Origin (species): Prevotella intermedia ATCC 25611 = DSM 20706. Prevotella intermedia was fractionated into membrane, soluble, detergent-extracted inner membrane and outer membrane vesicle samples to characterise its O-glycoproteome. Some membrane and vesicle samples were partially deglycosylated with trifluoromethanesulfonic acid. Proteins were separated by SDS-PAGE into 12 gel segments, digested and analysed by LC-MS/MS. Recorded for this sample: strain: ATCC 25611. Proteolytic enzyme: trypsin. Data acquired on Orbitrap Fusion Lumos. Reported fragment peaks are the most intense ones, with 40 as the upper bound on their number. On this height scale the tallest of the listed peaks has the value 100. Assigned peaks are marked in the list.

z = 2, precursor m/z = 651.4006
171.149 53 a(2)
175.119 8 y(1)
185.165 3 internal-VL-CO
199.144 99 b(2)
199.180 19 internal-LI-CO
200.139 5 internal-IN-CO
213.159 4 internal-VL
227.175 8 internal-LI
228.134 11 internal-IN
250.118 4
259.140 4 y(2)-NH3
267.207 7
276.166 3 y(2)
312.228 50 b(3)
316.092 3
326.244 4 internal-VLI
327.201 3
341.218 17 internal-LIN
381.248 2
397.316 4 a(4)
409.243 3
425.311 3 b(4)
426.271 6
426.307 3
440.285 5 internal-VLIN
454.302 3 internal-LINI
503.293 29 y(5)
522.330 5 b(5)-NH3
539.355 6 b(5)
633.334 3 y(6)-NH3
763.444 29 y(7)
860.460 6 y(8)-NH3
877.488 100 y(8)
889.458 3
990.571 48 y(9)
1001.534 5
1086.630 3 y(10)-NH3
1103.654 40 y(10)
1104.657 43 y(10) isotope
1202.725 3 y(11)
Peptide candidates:
#1 VVLINIFGGITR [99%]
Modifications: none; Formula: C61H104N16O15; Bonds covered: 8 of 11; Source protein: Succinate--CoA ligase [ADP-forming] subunit beta (sucC, A0A1P8JJ18); Neutral mass: 1300.787 Da; Order not shown by the fragments: I6-F7, G8-I10